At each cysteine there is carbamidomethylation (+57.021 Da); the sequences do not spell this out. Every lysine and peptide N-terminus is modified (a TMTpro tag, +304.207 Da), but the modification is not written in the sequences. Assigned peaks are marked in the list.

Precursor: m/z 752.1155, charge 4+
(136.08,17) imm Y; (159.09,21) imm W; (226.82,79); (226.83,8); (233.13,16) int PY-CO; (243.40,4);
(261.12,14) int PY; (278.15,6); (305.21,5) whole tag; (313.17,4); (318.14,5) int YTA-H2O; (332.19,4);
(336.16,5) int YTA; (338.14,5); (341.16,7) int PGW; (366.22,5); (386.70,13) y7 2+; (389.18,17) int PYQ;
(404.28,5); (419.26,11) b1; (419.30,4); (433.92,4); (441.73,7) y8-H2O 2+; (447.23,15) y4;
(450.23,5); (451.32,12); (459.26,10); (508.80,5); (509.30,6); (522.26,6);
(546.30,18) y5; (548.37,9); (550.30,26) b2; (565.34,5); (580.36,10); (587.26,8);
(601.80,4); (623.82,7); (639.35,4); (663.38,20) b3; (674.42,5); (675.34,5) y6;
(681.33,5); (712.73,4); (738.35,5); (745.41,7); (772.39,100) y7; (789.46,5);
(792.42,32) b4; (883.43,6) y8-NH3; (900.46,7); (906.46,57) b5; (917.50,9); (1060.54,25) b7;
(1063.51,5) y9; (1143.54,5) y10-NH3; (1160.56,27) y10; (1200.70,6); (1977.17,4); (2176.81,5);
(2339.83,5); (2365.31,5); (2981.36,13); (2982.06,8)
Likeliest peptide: NMLENPGWYTAYTPYQPEVSQGR
Posterior probability: 0.99
Also possible: none
Modified residues: only the fixed ones
Theoretical neutral mass: 3004.4350 Da
Precursor mass error: -0.7 ppm
Stretches of unproven order: P6-G7, W8-T13, Y15-Q16, S20-R23

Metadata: The sample was digested using trypsin. Analysis was carried out on Orbitrap Fusion Lumos.